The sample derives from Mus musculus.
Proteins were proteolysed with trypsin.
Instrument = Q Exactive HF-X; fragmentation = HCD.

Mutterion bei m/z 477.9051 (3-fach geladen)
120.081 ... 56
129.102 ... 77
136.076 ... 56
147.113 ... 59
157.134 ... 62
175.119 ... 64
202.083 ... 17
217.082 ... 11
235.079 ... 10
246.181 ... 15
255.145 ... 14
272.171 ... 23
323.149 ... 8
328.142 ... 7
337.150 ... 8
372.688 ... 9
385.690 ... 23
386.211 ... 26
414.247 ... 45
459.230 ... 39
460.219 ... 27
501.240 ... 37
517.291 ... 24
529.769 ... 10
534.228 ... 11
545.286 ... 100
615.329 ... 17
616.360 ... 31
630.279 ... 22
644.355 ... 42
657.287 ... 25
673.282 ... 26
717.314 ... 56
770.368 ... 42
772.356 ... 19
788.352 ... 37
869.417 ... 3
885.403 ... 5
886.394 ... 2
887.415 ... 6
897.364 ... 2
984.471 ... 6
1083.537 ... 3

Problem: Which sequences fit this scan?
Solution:
#1 RGSLMVASEDNPR	99%

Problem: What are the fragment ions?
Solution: 545.286 (b5) | 175.119 (y1) | 717.314 (y6) | 414.247 (b4) | 644.355 (b6) | 501.240 (y4) | 788.352 (y7) | 616.360 (a6) | 386.211 (y3) | 517.291 (a5) | 272.171 (y2) | 630.279 (y5) | 255.145 (y2-NH3) | 217.082 (int(SE)) | 887.415 (y8) | 869.417 (y8-H2O)

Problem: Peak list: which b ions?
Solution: b4, b5 and b6.

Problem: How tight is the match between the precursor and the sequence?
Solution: The calculated m/z equals 477.9051; accordingly, the error equals -0.1 ppm.

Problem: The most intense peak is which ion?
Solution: m/z 545.286, ion b5, the first 5 residues (RGSLM), charge 1+.

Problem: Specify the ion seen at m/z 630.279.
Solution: That's y5 at m/z 630.279, in other words the last 5 residues (EDNPR), charge 1+.